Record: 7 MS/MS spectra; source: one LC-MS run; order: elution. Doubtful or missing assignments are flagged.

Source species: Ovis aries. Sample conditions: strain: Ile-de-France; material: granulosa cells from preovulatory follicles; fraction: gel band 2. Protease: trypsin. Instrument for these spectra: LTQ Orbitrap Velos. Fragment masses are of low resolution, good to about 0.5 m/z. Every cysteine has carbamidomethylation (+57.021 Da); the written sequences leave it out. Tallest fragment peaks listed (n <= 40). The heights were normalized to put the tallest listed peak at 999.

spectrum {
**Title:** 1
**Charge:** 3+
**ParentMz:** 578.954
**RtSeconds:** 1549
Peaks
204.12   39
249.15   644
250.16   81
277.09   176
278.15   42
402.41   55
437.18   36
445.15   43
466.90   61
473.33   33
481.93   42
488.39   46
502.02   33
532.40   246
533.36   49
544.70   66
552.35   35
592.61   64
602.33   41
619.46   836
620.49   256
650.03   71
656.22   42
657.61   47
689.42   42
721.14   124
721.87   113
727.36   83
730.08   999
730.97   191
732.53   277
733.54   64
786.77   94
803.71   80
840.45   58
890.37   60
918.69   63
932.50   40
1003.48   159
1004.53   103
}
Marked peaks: {"732.53": "y_7", "1003.48": "b_10 or y_10", "733.54": "y_7 isotope", "890.37": "b_9"}
Possible peptides:
1) QLGCGESGTLNSSVGLR | 0.45

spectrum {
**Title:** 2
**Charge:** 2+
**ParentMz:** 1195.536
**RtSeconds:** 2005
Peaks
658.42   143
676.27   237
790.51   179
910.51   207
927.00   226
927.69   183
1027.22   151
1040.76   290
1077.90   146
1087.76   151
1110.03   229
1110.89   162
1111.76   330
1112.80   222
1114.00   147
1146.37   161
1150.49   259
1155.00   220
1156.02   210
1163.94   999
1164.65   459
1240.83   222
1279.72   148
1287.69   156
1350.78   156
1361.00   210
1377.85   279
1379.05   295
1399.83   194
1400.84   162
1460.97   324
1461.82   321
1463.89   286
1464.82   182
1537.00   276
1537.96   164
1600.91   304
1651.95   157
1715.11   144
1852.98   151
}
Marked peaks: {"1111.76": "y_9", "1600.91": "b_14", "1040.76": "y_8", "1463.89": "b_13", "1377.85": "y_11", "1150.49": "b_10", "676.27": "y_5 or b_12++", "1240.83": "y_10", "1112.80": "y_9 isotope", "910.51": "y_7-NH3", "927.69": "y_7", "1464.82": "b_13 isotope", "790.51": "y_6", "1350.78": "b_12", "1279.72": "b_11", "1715.11": "b_15", "658.42": "y_5-H2O"}
Possible peptides:
1) GDTYACVVM[Oxidation]HEALHNHYTQK | 0.70

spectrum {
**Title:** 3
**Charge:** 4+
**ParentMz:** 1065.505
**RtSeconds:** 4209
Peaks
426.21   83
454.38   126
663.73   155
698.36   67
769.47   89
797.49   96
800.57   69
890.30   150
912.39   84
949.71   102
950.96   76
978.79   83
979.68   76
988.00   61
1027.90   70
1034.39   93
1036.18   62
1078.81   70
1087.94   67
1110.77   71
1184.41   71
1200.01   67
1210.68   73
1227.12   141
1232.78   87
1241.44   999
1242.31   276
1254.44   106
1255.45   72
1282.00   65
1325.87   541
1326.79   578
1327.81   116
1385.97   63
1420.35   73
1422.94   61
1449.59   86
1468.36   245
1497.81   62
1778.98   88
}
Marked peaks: none made
Possible peptides: no peptide assigned

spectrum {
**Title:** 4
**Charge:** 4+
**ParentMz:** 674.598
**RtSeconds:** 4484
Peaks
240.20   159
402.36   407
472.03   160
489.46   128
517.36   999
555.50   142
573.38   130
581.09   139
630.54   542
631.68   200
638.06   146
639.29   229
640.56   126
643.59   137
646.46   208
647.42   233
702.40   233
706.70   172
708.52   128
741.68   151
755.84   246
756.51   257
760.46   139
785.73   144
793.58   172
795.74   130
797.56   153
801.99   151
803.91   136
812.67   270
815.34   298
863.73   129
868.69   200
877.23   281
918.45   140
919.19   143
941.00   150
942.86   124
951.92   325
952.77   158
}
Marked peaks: none made
Possible peptides: not identified

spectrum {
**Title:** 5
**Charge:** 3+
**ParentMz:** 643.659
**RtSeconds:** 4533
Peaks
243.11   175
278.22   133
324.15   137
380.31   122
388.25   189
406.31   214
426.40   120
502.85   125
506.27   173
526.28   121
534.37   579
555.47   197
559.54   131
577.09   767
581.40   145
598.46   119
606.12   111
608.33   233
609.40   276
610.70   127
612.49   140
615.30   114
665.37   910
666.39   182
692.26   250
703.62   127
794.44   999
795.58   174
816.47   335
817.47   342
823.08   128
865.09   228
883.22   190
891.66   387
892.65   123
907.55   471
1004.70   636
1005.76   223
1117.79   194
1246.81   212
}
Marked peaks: {"794.44": "y_6", "665.37": "y_5", "577.09": "y_14+++", "534.37": "y_4", "907.55": "y_7", "817.47": "b_14-H2O++", "816.47": "y_13++", "865.09": "y_14++", "406.31": "y_3", "883.22": "b_15-H2O++", "388.25": "y_3-H2O", "666.39": "y_5 isotope", "795.58": "y_6 isotope", "506.27": "b_5-H2O", "278.22": "y_2", "559.54": "b_10-H2O++", "610.70": "y_10++", "703.62": "y_11++"}
Possible peptides:
1) EAPPEWKALLEMQQMK | 0.99

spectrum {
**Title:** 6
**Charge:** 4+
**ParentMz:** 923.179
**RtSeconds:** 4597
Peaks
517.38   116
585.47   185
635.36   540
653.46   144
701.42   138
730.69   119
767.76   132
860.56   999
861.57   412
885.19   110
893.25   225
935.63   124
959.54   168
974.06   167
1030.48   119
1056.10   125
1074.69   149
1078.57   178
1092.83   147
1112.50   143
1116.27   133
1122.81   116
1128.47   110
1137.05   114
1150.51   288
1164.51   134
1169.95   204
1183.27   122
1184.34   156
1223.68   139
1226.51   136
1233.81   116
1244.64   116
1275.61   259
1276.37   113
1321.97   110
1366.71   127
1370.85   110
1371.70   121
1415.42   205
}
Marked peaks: none made
Possible peptides: unassigned

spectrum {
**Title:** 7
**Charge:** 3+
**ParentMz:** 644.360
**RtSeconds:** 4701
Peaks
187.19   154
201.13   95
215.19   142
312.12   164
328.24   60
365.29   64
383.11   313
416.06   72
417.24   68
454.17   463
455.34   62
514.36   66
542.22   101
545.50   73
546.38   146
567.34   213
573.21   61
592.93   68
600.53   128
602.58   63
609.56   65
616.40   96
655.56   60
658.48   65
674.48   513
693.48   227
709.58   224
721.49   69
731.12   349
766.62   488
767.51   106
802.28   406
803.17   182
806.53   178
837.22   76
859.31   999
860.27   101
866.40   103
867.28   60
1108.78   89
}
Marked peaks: {"859.31": "y_14++", "766.62": "y_12++", "802.28": "y_13++", "709.58": "y_11++", "187.19": "a_2", "215.19": "b_2", "545.50": "y_4", "514.36": "b_5", "658.48": "y_5", "573.21": "y_14+++", "328.24": "b_3"}
Possible peptides:
1) TLLADPTYRELIEQLR | 0.90